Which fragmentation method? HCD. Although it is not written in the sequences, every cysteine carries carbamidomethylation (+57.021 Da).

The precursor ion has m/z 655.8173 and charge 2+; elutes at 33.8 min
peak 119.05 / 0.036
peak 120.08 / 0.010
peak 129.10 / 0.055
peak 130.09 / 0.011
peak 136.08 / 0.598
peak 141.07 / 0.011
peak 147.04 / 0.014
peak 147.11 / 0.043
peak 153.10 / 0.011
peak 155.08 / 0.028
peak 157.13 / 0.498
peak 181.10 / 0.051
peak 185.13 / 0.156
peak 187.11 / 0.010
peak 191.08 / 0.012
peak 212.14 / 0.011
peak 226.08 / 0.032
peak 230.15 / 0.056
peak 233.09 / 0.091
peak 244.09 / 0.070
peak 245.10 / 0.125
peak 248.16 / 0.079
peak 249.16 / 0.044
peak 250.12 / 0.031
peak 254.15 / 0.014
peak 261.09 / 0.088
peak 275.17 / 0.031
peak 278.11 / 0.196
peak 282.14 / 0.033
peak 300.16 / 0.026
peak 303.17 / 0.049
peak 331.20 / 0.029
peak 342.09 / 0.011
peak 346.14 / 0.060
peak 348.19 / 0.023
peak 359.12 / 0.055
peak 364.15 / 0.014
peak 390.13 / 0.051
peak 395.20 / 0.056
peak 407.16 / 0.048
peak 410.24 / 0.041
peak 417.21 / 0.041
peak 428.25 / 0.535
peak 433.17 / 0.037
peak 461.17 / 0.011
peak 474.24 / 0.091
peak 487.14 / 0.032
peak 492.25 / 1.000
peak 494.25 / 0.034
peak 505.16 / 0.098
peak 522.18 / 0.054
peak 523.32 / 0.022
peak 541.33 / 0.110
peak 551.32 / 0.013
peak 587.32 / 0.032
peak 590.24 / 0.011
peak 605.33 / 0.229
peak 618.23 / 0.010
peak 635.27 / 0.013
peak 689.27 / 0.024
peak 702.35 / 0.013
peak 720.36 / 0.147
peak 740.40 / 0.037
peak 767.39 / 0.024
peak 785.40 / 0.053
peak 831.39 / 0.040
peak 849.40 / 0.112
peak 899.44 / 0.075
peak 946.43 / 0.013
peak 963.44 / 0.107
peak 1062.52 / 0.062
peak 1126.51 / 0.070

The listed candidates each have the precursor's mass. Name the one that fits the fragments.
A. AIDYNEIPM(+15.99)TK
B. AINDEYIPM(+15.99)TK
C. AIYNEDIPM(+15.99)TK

Best fit: C

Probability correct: 99%
Peak labels: 129.10 -> y1-H2O, 130.09 -> y1-NH3, 136.08 -> Imm-Y, 147.11 -> y1, 157.13 -> a2, 185.13 -> b2, 226.08 -> int. NE-H2O, 230.15 -> y2-H2O, 244.09 -> int. NE, 245.10 -> int. PM(+15.99), 248.16 -> y2, 250.12 -> int. YN-CO, 278.11 -> int. YN, 303.17 -> y5 2+, 331.20 -> y3-CH4SO, 346.14 -> int. PM(+15.99)T, 348.19 -> b3, 359.12 -> int. NED, 395.20 -> y3, 407.16 -> int. YNE, 428.25 -> y4-CH4SO, 474.24 -> y4-H2O, 492.25 -> y4, 522.18 -> int. YNED, 541.33 -> y5-CH4SO, 587.32 -> y5-H2O, 605.33 -> y5, 689.27 -> b6-NH3, 702.35 -> y6-H2O, 720.36 -> y6, 785.40 -> y7-CH4SO, 831.39 -> y7-H2O, 849.40 -> y7, 899.44 -> y8-CH4SO, 946.43 -> y8-NH3, 963.44 -> y8, 1126.51 -> y9